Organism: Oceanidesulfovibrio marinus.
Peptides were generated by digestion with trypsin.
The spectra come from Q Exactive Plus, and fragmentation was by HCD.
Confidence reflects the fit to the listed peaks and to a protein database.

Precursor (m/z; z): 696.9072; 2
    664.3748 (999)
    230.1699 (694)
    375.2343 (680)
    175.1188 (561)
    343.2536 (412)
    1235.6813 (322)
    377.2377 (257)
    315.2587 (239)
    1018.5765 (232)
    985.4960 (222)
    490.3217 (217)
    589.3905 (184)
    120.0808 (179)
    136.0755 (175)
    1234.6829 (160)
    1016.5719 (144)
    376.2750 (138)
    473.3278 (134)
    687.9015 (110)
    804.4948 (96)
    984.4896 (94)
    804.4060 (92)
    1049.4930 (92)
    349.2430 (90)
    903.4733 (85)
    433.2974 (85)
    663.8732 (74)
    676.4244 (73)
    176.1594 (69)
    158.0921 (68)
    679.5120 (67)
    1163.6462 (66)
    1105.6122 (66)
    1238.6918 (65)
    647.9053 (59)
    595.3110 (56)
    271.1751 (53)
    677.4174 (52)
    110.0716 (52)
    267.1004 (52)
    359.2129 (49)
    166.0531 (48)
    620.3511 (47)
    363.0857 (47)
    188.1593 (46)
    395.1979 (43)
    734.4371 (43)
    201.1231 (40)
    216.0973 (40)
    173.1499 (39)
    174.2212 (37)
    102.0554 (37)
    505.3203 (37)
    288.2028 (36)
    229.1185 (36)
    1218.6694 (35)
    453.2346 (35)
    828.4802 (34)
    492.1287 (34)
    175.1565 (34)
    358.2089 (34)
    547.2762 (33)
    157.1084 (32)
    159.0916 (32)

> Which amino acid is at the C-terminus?
Arginine, R.

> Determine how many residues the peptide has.
The peptide is 10 residues long.

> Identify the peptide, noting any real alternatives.
#1 [TMT6plex]-FLVSQVDSLR | 99%

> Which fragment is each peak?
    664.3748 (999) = n/a
    230.1699 (694) = tag ion
    375.2343 (680) = y3
    175.1188 (561) = y1
    343.2536 (412) = n/a
    1235.6813 (322) = n/a
    377.2377 (257) = b1
    315.2587 (239) = n/a
    1018.5765 (232) = b7
    985.4960 (222) = n/a
    490.3217 (217) = b2
    589.3905 (184) = b3
    120.0808 (179) = F immonium
    136.0755 (175) = n/a
    1234.6829 (160) = n/a
    1016.5719 (144) = y9
    376.2750 (138) = n/a
    473.3278 (134) = n/a
    687.9015 (110) = precursor-H2O(2+)
    804.4948 (96) = n/a
    984.4896 (94) = n/a
    804.4060 (92) = n/a
    1049.4930 (92) = n/a
    349.2430 (90) = a1
    903.4733 (85) = n/a
    433.2974 (85) = n/a
    663.8732 (74) = n/a
    676.4244 (73) = b4
    176.1594 (69) = n/a
    158.0921 (68) = y1-NH3
    679.5120 (67) = n/a
    1163.6462 (66) = n/a
    1105.6122 (66) = b8
    1238.6918 (65) = n/a
    647.9053 (59) = n/a
    595.3110 (56) = n/a
    271.1751 (53) = y2-NH3
    677.4174 (52) = n/a
    110.0716 (52) = n/a
    267.1004 (52) = n/a
    359.2129 (49) = n/a
    166.0531 (48) = n/a
    620.3511 (47) = n/a
    363.0857 (47) = n/a
    188.1593 (46) = n/a
    395.1979 (43) = n/a
    734.4371 (43) = n/a
    201.1231 (40) = n/a
    216.0973 (40) = n/a
    173.1499 (39) = n/a
    174.2212 (37) = n/a
    102.0554 (37) = n/a
    505.3203 (37) = n/a
    288.2028 (36) = y2
    229.1185 (36) = n/a
    1218.6694 (35) = n/a
    453.2346 (35) = n/a
    828.4802 (34) = n/a
    492.1287 (34) = n/a
    175.1565 (34) = n/a
    358.2089 (34) = y3-NH3
    547.2762 (33) = n/a
    157.1084 (32) = y1-H2O
    159.0916 (32) = n/a

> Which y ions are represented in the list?
y1, y2, y3 and y9.

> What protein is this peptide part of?
Polysaccharide chain length determinant protein, PEP-CTERM locus subfamily (E8L03_01685, A0ABX6NAU2), residues 196 to 205 (other genes whose proteins hold it: 1).